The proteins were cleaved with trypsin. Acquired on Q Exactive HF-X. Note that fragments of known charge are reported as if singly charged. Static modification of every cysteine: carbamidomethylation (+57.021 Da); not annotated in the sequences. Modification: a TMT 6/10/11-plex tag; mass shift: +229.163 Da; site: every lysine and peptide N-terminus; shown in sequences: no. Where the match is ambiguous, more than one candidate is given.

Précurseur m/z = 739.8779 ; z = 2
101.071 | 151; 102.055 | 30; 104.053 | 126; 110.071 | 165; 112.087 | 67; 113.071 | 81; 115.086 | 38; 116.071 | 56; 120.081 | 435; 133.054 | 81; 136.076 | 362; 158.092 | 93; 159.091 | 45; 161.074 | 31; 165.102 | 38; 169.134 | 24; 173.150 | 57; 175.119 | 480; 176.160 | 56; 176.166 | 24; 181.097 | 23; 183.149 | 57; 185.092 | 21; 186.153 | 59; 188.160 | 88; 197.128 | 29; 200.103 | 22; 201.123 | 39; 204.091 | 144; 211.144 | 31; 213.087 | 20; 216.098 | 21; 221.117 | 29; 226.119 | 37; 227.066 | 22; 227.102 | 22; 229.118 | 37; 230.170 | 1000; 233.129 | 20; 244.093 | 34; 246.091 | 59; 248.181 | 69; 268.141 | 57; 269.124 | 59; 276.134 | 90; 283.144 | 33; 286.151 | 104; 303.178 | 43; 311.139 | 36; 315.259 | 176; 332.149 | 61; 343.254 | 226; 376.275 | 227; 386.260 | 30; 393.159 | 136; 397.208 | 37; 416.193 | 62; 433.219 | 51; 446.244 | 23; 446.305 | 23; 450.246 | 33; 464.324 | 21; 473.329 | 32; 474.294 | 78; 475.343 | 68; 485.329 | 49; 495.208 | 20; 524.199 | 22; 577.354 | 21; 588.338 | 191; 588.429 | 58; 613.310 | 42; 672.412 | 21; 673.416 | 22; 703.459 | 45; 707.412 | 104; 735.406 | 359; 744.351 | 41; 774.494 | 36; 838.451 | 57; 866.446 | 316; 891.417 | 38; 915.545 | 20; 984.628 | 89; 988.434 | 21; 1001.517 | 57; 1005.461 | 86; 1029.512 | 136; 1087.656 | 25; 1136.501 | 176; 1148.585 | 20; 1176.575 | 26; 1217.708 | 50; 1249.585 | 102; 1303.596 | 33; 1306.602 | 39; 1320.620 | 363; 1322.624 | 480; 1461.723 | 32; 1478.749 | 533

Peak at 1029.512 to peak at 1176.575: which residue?
Here the gap is 147.063, a match for phenylalanine (F) with its residue mass of 147.068.

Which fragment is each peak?
175.119 (y1 +R); 303.178 (y2 +Q); 450.246 (y3 +F); 613.310 (y4 +Y); 744.351 (y5 +M); 891.417 (y6 +F); 1005.461 (y7 +N); 1136.501 (y8 +M); 343.254 (b1 +L); 474.294 (b2 +M); 588.338 (b3 +N); 735.406 (b4 +F); 866.446 (b5 +M); 1029.512 (b6 +Y); 1176.575 (b7 +F); 158.092 (y1-NH3); 286.151 (y2-NH3); 433.219 (y3-NH3); 988.434 (y7-NH3); 315.259 (a1); 707.412 (a4); 838.451 (a5); 1001.517 (a6); 1148.585 (a7); 1478.749 (precursor); 393.159 (internal MNF); 524.199 (internal MNFM); 101.071 (Imm-Q); 104.053 (Imm-M); 112.087 (Imm-R-NH3); 120.081 (Imm-F); 136.076 (Imm-Y); 230.170 (tag ion)

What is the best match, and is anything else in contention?
* LMNFMYFQR [0.99]

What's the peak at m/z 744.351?
The peak at m/z 744.351 belongs to y5, i.e. the last 5 residues (MYFQR), charge 1+.